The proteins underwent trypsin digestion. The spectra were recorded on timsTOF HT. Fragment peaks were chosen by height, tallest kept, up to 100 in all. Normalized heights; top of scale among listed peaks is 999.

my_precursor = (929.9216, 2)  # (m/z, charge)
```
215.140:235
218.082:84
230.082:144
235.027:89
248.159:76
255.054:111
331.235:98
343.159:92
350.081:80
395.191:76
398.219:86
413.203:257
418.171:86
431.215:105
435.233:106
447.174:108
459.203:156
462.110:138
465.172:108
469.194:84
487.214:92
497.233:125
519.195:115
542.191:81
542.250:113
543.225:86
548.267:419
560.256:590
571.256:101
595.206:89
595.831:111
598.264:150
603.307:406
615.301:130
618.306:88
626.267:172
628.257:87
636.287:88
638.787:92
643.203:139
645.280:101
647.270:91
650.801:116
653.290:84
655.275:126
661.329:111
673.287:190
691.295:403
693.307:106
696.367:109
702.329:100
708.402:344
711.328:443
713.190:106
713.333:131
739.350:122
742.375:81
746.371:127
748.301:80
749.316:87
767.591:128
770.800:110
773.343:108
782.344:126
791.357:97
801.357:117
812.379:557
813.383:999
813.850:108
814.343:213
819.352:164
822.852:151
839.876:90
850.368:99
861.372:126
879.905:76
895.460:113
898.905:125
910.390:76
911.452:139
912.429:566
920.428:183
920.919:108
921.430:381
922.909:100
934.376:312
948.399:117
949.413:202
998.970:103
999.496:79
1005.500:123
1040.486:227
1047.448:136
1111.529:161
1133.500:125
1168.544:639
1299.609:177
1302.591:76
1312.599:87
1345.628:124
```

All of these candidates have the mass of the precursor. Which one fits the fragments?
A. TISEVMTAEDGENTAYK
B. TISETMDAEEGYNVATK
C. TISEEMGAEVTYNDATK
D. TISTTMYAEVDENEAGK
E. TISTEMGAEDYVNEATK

Answer: C
Match counts for b and y ions: 4 for A, 4 for B, 17 for C, 2 for D and 4 for E.

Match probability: 0.99
Explained peaks: 215.140 [b2] | 248.159 [y2] | 413.203 [b4-H2O] | 431.215 [b4] | 542.250 [b5-H2O] | 548.267 [y5] | 560.256 [b5] | 673.287 [b6-H2O] | 691.295 [b6] | 693.307 [y6-H2O] | 711.328 [y6] | 791.357 [a8] | 801.357 [b8-H2O] | 812.379 [y7] | 813.850 [y15-H2O^2] | 814.343 [y15-NH3^2] | 819.352 [b8] | 822.852 [y15^2] | 911.452 [y8] | 920.919 [parent-H2O^2] | 948.399 [b9] | 1040.486 [y9] | 1047.448 [b10] | 1111.529 [y10] | 1168.544 [y11] | 1299.609 [y12]